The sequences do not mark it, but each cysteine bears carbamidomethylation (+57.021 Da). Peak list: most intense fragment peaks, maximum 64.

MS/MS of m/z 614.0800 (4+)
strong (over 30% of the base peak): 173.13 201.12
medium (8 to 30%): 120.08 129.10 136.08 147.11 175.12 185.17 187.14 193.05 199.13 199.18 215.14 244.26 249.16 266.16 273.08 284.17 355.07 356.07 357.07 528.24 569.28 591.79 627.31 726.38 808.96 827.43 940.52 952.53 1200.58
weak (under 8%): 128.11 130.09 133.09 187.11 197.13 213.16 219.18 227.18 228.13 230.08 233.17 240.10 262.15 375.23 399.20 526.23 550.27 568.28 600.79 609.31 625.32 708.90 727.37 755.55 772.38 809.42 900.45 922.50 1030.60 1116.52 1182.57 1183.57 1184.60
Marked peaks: {"147.11": "y1 +K", "284.17": "y2 +H", "399.20": "y3 +D", "528.24": "y4 +E", "627.31": "y5 +V", "726.38": "y6 +V", "827.43": "y7 +T", "940.52": "y8 +L", "952.53": "y17(2+)", "201.12": "b2 +TV", "129.10": "y1-18", "130.09": "y1-17", "266.16": "y2-18", "809.42": "y7-18", "922.50": "y8-18", "173.13": "a2", "187.14": "int TI-28", "197.13": "int TI-18", "199.18": "int IL-28", "215.14": "int TI", "227.18": "int IL"}
Possible sequences:
* TVMAM[Oxidation]GILHTIDTILTVVEDHK [55%]
* TVM[Oxidation]AMGILHTIDTILTVVEDHK [30%]
Positional isomers that this scan does not fully resolve.
Protein match: Importin-8 (IPO8, O15397) | Protein positions: 605-626 | Protein's organism: Homo sapiens

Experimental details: Sample species: Homo sapiens. Experimental condition: run type: fraction series; strain: HEK293; material: cells; dose: 250 µg peptide; fraction: 04. Digestion enzyme: trypsin. Peptides were fragmented with HCD.